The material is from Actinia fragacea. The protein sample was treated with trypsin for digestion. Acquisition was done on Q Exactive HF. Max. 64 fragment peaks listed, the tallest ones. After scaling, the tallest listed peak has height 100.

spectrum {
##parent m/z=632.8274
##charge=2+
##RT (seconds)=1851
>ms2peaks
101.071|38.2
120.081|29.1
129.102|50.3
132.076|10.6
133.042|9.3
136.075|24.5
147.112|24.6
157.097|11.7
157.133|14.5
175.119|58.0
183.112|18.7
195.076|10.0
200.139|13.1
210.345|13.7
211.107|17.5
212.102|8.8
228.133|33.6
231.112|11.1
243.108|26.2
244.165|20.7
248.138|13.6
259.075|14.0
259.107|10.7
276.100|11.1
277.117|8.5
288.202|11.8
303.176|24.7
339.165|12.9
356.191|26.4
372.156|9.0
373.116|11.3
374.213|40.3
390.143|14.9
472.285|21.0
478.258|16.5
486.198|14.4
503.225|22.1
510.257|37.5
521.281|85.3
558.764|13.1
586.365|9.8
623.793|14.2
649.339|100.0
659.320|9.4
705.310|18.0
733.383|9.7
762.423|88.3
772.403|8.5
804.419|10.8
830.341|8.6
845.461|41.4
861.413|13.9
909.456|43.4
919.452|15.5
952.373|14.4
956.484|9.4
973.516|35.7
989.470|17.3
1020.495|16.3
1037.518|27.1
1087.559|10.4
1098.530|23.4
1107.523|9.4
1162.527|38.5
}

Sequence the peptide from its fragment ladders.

Since the precursor at m/z 632.8274 has charge 2+, its neutral mass is 1263.640 Da.

y ions in order from the C-terminus, measured from water plus a proton (19.018):
y1 175.119: +156.101 = R
y2 303.176: +128.057 = Q
y3 374.213: +71.037 = A
y4 521.281: +147.068 = F
y5 649.339: +128.058 = Q
y6 762.423: +113.084 = L/I
y7 909.456: +147.033 = M(+15.99)
y8 1037.518: +128.062 = Q
From the final y ion to the whole peptide (MH+): 227.13 = possibly A + R, or L/I + N, or Q + V

The b series is read from the N-terminus and starts from a proton (1.007):
b2 228.133: +227.126 = possibly A + R, or L/I + N, or Q + V
b3 356.191: +128.058 = Q
b4 503.225: +147.034 = M(+15.99)

Together the steps give <gap 227.126>QM(+15.99)LQFAQR, with each open stretch written as its mass. Leu and Ile weigh the same, so both are written L.

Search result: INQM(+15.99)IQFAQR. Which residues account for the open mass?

227.126: IN, 227.127 by calculation
Its calculated mass is 1263.639 Da, and the precursor gives 1263.640.

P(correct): 99%
Assignments:
| m/z | ion |
|---|---|
| 175.119 | y1+ +R |
| 303.176 | y2+ +Q |
| 374.213 | y3+ +A |
| 521.281 | y4+ +F |
| 649.339 | y5+ +Q |
| 762.423 | y6+ +I |
| 909.456 | y7+ +M(+15.99) |
| 1037.518 | y8+ +Q |
| 228.133 | b2+ +IN |
| 356.191 | b3+ +Q |
| 503.225 | b4+ +M(+15.99) |
| 845.461 | y7-CH4SO+ |
| 973.516 | y8-CH4SO+ |
| 1020.495 | y8-NH3+ |
| 1087.559 | y9-CH4SO+ |
| 211.107 | b2-NH3+ |
| 339.165 | b3-NH3+ |
| 486.198 | b4-NH3+ |
| 200.139 | a2+ |
| 243.108 | NQ internal |
| 276.100 | QM(+15.99) internal |
| 390.143 | NQM(+15.99) internal |
| 101.071 | Q immonium |
| 120.081 | F immonium |